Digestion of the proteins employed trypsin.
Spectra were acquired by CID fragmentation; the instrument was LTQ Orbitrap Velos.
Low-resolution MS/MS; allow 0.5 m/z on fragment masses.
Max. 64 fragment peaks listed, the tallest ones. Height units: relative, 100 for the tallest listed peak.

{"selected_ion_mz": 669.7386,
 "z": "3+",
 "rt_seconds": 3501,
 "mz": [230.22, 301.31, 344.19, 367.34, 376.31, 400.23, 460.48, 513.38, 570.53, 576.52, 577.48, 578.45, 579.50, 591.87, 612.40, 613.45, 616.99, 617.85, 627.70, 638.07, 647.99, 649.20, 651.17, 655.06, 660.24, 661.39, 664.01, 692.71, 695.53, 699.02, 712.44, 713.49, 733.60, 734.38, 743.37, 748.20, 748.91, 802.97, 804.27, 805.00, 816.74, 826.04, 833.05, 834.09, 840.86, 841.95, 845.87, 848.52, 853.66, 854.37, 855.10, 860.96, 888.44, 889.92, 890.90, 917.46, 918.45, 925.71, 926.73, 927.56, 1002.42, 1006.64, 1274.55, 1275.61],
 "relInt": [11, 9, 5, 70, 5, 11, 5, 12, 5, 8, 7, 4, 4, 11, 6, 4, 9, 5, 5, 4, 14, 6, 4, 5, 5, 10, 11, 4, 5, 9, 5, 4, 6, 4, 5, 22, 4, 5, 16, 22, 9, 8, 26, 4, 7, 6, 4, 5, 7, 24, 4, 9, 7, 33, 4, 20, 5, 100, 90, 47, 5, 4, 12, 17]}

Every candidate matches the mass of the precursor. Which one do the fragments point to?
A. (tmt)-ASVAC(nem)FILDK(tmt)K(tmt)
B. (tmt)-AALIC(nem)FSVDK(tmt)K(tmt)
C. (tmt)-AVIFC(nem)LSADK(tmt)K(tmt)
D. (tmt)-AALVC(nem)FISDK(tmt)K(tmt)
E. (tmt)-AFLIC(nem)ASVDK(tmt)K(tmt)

C fits best. b and y ion matches: 8 for A, 9 for B, 16 for C, 9 for D and 8 for E.

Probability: 99%
Marked peaks: 367.34 y2^2+, 854.37 y10^2+, 748.20 y8^2+, 804.27 y9^2+, 1274.55 b9, 513.38 b3, 664.01 p-18^3+, 400.23 b2, 301.31 b1, 816.74 b10^2+, 888.44 b5, 733.60 y2, 376.31 y1, 660.24 b4, 460.48 y4^2+, 848.52 y3, 638.07 b9^2+, 1006.64 y5